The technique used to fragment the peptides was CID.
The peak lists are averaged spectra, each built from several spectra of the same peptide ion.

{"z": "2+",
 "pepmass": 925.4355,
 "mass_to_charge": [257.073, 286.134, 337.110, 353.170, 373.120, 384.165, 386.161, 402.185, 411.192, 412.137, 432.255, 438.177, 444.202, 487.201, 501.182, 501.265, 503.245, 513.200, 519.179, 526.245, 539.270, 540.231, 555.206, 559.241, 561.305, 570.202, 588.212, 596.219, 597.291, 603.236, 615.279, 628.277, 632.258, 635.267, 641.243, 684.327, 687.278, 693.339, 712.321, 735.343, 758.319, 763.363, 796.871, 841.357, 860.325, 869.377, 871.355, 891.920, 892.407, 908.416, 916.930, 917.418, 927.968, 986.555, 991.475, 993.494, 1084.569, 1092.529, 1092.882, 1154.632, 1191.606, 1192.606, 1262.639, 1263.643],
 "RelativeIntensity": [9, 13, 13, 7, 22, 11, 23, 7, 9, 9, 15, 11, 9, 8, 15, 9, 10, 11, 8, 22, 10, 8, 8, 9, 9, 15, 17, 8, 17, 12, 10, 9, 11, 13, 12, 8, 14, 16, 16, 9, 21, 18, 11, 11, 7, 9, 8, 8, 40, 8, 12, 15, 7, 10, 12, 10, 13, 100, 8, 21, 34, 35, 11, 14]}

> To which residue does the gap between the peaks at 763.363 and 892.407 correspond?
Gap of 129.044 observed, consistent with residue mass 129.043 for glutamate (E).

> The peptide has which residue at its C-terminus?
Lysine, i.e. K.

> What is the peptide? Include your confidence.
1) GAEAGDSAVTVEAMEWVK, almost certain

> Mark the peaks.
mz,ion
1092.529,y9
892.407,y7
1192.606,y10+i
1191.606,y10
386.161,b5
758.319,b9
763.363,y6
588.212,b7
570.202,b7-H2O
432.255,y3
501.182,b6
917.418,parent-NH3^2+i
1263.643,y11+i
641.243,b8-H2O
916.930,parent-NH3^2
991.475,y8
841.357,b10-H2O
796.871,y15^2
1262.639,y11
561.305,y4

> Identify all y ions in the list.
y3, y4, y6, y7, y8, y9, y10, y11 and y15.